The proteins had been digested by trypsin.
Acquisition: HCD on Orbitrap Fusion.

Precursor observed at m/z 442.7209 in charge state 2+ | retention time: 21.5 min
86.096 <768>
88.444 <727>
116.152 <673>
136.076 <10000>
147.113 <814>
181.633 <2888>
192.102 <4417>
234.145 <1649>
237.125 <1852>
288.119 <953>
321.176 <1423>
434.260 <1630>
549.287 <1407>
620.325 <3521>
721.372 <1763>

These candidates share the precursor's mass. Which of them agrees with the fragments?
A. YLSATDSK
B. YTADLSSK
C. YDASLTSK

B fits best. Series b and y, matched ions: 3 for A, 7 for B and 3 for C.

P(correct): 99%
Assigned peaks:
immonium L/I	86.096
immonium Y	136.076
y1	147.113
y2	234.145
a2	237.125
int(TAD)	288.119
y3	321.176
y4	434.260
y5	549.287
y6	620.325
y7	721.372